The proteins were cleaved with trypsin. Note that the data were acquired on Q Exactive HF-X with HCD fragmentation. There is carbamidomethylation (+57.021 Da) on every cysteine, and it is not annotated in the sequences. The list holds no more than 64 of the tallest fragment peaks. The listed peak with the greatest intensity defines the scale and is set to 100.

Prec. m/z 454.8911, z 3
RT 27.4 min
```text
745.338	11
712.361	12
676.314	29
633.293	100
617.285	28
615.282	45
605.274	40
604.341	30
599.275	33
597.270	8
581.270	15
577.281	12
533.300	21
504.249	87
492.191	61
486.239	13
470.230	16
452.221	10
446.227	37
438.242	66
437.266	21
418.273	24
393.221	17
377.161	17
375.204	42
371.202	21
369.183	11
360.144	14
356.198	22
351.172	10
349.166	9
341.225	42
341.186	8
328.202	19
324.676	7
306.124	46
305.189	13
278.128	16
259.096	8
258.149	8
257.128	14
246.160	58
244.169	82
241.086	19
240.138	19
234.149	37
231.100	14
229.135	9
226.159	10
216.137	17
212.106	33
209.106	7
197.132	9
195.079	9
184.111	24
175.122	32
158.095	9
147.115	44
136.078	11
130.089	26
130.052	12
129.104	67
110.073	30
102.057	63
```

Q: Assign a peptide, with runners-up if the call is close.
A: EKTEEIEEEAR
P(correct): 99%

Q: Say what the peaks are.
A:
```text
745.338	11 [n/a]
712.361	12 [b6-H2O]
676.314	29 [n/a]
633.293	100 [y5]
617.285	28 [b5]
615.282	45 [y5-H2O]
605.274	40 [n/a]
604.341	30 [n/a]
599.275	33 [b5-H2O]
597.270	8 [n/a]
581.270	15 [n/a]
577.281	12 [n/a]
533.300	21 [n/a]
504.249	87 [y4]
492.191	61 [n/a]
486.239	13 [y4-H2O]
470.230	16 [b4-H2O]
452.221	10 [n/a]
446.227	37 [n/a]
438.242	66 [n/a]
437.266	21 [n/a]
418.273	24 [n/a]
393.221	17 [n/a]
377.161	17 [n/a]
375.204	42 [y3]
371.202	21 [n/a]
369.183	11 [n/a]
360.144	14 [int TEE]
356.198	22 [n/a]
351.172	10 [n/a]
349.166	9 [n/a]
341.225	42 [n/a]
341.186	8 [b3-H2O]
328.202	19 [n/a]
324.676	7 [n/a]
306.124	46 [n/a]
305.189	13 [n/a]
278.128	16 [n/a]
259.096	8 [n/a]
258.149	8 [b2]
257.128	14 [n/a]
246.160	58 [y2]
244.169	82 [n/a]
241.086	19 [n/a]
240.138	19 [b2-H2O]
234.149	37 [n/a]
231.100	14 [n/a]
229.135	9 [y2-NH3]
226.159	10 [n/a]
216.137	17 [n/a]
212.106	33 [n/a]
209.106	7 [n/a]
197.132	9 [n/a]
195.079	9 [n/a]
184.111	24 [n/a]
175.122	32 [y1]
158.095	9 [y1-NH3]
147.115	44 [n/a]
136.078	11 [n/a]
130.089	26 [n/a]
130.052	12 [n/a]
129.104	67 [n/a]
110.073	30 [n/a]
102.057	63 [a1]
```

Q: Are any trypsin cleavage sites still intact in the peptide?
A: 1 found, after K2.

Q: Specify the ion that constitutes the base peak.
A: Peak at m/z 633.293, assigned y5: the last 5 residues (EEEAR), charge 1+.

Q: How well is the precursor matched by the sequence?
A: Against the calculated m/z of 454.8843, the error is +15.0 ppm.

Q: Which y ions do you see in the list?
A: y1, y2, y3, y4 and y5.